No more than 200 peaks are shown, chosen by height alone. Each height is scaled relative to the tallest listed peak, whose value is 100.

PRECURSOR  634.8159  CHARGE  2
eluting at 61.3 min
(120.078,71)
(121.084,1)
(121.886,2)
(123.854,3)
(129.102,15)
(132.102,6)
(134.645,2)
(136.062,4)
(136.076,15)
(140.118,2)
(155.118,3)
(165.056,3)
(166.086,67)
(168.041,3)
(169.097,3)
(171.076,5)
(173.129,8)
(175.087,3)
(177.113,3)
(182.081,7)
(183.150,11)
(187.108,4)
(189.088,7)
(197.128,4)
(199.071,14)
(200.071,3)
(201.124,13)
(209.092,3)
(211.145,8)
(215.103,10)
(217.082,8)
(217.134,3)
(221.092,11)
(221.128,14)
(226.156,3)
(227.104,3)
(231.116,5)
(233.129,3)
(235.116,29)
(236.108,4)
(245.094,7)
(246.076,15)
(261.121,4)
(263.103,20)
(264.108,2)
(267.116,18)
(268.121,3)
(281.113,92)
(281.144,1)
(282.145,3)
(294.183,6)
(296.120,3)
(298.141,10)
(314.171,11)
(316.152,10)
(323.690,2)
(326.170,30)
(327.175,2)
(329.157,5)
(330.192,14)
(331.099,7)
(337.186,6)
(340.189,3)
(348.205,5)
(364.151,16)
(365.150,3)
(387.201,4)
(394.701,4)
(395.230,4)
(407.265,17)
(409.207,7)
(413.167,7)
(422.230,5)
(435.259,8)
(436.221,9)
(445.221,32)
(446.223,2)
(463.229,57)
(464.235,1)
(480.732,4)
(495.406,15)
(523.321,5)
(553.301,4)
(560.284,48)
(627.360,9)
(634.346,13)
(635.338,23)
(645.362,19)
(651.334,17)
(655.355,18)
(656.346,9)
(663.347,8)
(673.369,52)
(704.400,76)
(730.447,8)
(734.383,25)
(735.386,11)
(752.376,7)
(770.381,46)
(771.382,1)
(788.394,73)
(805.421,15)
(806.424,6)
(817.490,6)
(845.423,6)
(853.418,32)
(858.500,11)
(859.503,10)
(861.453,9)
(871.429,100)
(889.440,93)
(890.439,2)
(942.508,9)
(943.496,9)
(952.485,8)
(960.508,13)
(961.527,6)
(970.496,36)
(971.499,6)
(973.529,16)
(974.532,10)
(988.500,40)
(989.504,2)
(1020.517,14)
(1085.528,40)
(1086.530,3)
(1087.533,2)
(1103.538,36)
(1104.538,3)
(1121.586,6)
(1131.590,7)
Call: HPLDPIDTVDF
Assignment confidence: 0.99
Elemental formula: C58H85N13O19
Share of listed intensity explained: 62%
Bonds covered: 9 of 10
Neutral mass: 1267.617 Da
Order not shown by the fragments: H1-P2
Fragment ions: 120.078 [imm F], 166.086 [y1], 173.129 [internal TV-CO], 183.150 [internal PL-CO], 187.108 [internal VD-CO], 189.088 [internal DT-CO], 199.071 [internal DT-H2O], 201.124 [internal TV], 211.145 [internal PL], 215.103 [internal VD], 217.082 [internal DT], 235.116 [b2], 263.103 [y2-H2O], 264.108 [y2-H2O M+1], 281.113 [y2], 298.141 [internal DTV-H2O], 316.152 [internal DTV], 326.170 [internal PLD], 327.175 [internal PLD M+1], 330.192 [b3-H2O], 337.186 [b6^2], 348.205 [b3], 394.701 [b7^2], 436.221 [b8-H2O^2], 445.221 [b8^2], 463.229 [b4], 464.235 [b4 M+1], 560.284 [b5], 651.334 [internal PLDPID], 655.355 [b6-H2O], 673.369 [b6], 770.381 [b7-H2O], 771.382 [b7-H2O M+1], 788.394 [b7], 871.429 [b8-H2O], 889.440 [b8], 890.439 [b8 M+1], 960.508 [a9], 970.496 [b9-H2O], 971.499 [b9-H2O M+1], 988.500 [b9], 989.504 [b9 M+1], 1085.528 [b10-H2O], 1086.530 [b10-H2O M+1], 1087.533 [b10-H2O M+2], 1103.538 [b10], 1104.538 [b10 M+1]

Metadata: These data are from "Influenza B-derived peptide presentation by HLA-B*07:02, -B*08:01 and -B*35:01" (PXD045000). Source organism: Homo sapiens. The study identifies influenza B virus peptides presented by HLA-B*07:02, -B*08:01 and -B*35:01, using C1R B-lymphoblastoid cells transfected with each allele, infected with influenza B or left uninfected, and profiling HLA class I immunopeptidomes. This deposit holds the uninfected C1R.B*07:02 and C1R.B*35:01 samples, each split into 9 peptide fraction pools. Sample details: strain: C1R.B*35:01; material: B-lymphoblastoid cells; genotype: transfected with HLA-B*35:01; treatment: uninfected; extract: HLA class I peptides immunopurified with W6/32 antibody; fraction: pool 7. Keep in mind that nobody digested this sample with a protease before measuring it. The experiment used Q Exactive as its mass spectrometer.